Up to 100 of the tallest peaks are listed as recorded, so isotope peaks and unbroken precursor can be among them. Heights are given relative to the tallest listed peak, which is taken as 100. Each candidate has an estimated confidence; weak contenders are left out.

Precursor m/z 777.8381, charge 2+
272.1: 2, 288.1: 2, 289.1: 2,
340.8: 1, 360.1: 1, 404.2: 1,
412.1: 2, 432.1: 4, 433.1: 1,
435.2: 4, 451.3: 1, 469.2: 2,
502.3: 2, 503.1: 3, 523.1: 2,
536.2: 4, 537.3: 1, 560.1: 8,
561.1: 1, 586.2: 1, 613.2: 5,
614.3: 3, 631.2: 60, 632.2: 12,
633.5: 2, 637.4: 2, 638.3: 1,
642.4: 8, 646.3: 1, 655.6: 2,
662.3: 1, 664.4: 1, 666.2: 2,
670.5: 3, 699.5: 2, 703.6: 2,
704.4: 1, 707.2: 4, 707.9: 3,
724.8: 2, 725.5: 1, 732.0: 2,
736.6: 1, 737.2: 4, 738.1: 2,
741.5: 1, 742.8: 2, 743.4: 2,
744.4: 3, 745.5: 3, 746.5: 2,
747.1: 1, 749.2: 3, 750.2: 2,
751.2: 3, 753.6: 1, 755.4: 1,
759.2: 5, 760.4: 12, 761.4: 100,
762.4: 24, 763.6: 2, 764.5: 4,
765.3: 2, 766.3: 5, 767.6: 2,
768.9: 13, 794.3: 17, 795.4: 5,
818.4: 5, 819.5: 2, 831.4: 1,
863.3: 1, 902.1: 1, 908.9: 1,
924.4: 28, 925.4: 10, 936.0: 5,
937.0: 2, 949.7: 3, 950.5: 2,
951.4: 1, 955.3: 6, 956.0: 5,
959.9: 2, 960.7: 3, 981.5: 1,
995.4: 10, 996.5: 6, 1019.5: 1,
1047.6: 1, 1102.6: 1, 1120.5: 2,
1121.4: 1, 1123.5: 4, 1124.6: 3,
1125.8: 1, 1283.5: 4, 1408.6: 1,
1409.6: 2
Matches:
* (+57.02)-VDC(+57.02)QAYPQTC(+57.02)QK: 0.90
Modified residues: carbamidomethylation on the N-terminus, carbamidomethylation on C3 and carbamidomethylation on C10
Precursor error: +0.9 ppm
Explained intensity: 67%
Bond coverage: 7 of 11
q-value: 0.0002
Protein: DnaJ homolog subfamily C member 10 (Dnajc10, Q498R3)
Residues: 726-737
Measured neutral mass: 1553.662 Da
Stretches of unproven order: V1-D2, P7-Q8, C10-K12
Peaks accounted for: y3 = 435.2; y4 = 536.2; y6 = 761.4; y7 = 924.4; y8 = 995.4; y9 = 1123.5; y10 = 1283.5; y10++ = 642.4; b3 = 432.1; b4 = 560.1; b5 = 631.2; b6 = 794.3; y6-H2O = 743.4; y6-NH3 = 744.4; b5-H2O = 613.2; a6 = 766.3; prec-H2O++ = 768.9; b3 isotope = 433.1; y4 isotope = 537.3; b4 isotope = 561.1; b5 isotope = 632.2; y6 isotope = 762.4; b6 isotope = 795.4; y7 isotope = 925.4; y8 isotope = 996.5; y9 isotope = 1124.6

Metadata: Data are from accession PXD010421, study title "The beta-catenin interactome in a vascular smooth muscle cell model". Origin (species): Rattus norvegicus. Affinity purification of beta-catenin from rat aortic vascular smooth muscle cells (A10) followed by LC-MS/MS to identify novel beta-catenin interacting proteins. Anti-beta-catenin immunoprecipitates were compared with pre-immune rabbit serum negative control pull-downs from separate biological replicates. The peptides result from digestion with trypsin. The peptide ions were fragmented by CID; the mass spectrometer was LTQ Orbitrap Elite. Fragments were measured at unit resolution, so match them within 0.5 m/z.